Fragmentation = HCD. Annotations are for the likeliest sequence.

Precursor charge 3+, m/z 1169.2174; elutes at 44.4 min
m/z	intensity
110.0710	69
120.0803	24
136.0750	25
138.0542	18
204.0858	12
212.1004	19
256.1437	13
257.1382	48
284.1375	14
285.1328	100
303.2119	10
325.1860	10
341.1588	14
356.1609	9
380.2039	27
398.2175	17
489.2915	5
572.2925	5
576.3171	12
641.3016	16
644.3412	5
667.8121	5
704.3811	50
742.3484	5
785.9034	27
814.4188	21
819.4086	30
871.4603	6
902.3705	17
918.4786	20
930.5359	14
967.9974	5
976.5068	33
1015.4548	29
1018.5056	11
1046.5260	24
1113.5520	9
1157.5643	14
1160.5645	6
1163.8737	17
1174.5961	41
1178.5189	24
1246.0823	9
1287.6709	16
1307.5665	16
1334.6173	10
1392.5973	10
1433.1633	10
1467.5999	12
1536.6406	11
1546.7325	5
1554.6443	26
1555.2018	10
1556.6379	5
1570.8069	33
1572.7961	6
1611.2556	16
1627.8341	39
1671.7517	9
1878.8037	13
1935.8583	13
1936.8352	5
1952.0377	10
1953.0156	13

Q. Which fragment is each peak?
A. {"303.2119": "y2 +RK", "489.2915": "y3 +W", "576.3171": "y4 +S", "704.3811": "y5 +Q", "819.4086": "y6 +D", "918.4786": "y7 +V", "1046.5260": "y8 +Q", "1174.5961": "y9 +Q", "1287.6709": "y10 +I", "644.3412": "y10(2+)", "1570.8069": "y12 +PW", "785.9034": "y12(2+)", "1627.8341": "y13 +G", "814.4188": "y13(2+)", "976.5068": "y16(2+) +PNL", "1246.0823": "y20(2+)", "1433.1633": "y23(2+) +TC[Carbamidomethyl]L", "1611.2556": "y26(2+) +IQD", "285.1328": "b2 +HF", "398.2175": "b3 +I", "641.3016": "b5 +QD", "742.3484": "b6 +T", "902.3705": "b7 +C[Carbamidomethyl]", "1015.4548": "b8 +L", "1178.5189": "b9 +Y", "1307.5665": "b10 +E", "1467.5999": "b11 +C[Carbamidomethyl]", "1554.6443": "b12 +S", "1878.8037": "b15 +PNL", "1935.8583": "b16 +G", "1157.5643": "y9-NH3", "967.9974": "y16-NH3(2+)", "380.2039": "b3-H2O", "1536.6406": "b12-H2O", "1671.7517": "b27-NH3(2+)", "257.1382": "a2", "212.1004": "internal PN", "256.1437": "internal PW-CO", "284.1375": "internal PW", "325.1860": "internal PNL", "341.1588": "internal GPW", "110.0710": "imm(H)", "120.0803": "imm(F)", "136.0750": "imm(Y)"}

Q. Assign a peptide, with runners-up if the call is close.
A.
  HFIQDTC[Carbamidomethyl]LYEC[Carbamidomethyl]SPNLGPWIQQVDQSWRK (prob. 99%)

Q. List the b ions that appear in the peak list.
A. b2, b3, b5, b6, b7, b8, b9, b10, b11, b12, b15 and b16.